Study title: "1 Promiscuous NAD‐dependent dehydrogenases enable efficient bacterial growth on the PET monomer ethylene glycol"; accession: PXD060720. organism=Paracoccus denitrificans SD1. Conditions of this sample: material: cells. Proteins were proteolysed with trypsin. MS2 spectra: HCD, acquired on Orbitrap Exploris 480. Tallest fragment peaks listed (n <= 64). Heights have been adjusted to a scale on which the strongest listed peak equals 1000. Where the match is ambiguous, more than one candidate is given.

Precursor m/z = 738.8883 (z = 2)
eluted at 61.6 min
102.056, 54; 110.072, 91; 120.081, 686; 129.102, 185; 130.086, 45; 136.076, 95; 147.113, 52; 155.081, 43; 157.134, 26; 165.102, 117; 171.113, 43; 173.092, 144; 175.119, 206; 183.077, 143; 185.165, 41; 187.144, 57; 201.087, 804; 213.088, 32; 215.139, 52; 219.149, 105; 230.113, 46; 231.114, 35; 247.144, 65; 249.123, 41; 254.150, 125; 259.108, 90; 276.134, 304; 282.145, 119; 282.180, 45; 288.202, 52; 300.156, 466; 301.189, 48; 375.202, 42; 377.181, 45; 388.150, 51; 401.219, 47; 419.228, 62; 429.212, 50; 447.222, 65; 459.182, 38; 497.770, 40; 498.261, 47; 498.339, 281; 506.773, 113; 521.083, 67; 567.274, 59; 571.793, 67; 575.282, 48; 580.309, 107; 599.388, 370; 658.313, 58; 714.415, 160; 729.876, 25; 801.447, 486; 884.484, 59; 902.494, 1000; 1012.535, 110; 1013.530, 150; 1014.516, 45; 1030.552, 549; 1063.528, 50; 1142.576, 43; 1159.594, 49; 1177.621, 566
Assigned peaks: 175.119 is y1, 288.202 is y2, 498.339 is y4, 599.388 is y5, 714.415 is y6, 801.447 is y7, 902.494 is y8, 1030.552 is y9, 1177.621 is y10, 201.087 is b2, 300.156 is b3, 447.222 is b4, 575.282 is b5, 884.484 is y8-18, 1012.535 is y9-18, 1013.530 is y9-17, 506.773 is y9-18^2+, 580.309 is y10-18^2+, 183.077 is b2-18, 282.145 is b3-18, 429.212 is b4-18, 658.313 is b6-18, 102.056 is a1, 173.092 is a2, 419.228 is a4, 729.876 is precursor-18^2+, 171.113 is int. AV, 219.149 is int. VF-28, 230.113 is int. QT, 247.144 is int. VF, 276.134 is int. FQ, 375.202 is int. VFQ, 377.181 is int. FQT, 120.081 is F immonium
Match: EAVFQTSDTPLLR (confidence 0.99)
Modified residues: none | Theoretical neutral mass: 1475.7620 Da | Matched intensity: 81% | Backbone bonds with an ion: 10 of 12 | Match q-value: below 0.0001 | Protein: Efflux transporter, RND family, MFP subunit (Pden_2653, A1B5E6) | Taxon: Paracoccus denitrificans | Order not shown by the fragments: E1-A2, P10-L11